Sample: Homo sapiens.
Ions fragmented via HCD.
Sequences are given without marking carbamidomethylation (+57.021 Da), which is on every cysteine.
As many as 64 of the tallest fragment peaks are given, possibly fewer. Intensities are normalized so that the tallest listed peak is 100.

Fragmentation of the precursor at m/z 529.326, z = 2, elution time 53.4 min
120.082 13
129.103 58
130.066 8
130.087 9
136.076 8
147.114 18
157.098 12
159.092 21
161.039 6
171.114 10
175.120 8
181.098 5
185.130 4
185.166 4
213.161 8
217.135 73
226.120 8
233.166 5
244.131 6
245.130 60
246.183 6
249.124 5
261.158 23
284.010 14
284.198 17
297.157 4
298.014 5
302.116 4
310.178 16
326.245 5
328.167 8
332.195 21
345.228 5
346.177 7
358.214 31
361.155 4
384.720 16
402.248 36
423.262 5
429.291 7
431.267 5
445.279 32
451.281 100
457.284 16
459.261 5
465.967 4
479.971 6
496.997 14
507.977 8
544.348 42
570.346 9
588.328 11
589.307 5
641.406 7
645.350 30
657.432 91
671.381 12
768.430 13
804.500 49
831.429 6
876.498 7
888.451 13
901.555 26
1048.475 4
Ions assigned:
y1 +K 147.114
y2 +N 261.158
y3 +A 332.195
y4 +L 445.279
y5 +V 544.348
y6 +L 657.432
y7 +F 804.500
y8 +P 901.555
y8(2+) 451.281
b2 +GV 157.098
y1-17 130.087
y2-17 244.131
a2 129.103
internal LA 185.130
internal LV-28 185.166
internal LV 213.161
internal PF-28 217.135
internal PF 245.130
internal VLA 284.198
internal LVL 326.245
internal PFL 358.214
internal VPFL 457.284
internal PFLVLA 641.406
immonium F 120.082
Candidate: GVPFLVLANK, probability 99%
Calculated monoisotopic mass: 1056.6332 Da | Bonds covered: 8 of 9 | Species: Homo sapiens | Order not shown by the fragments: G1-V2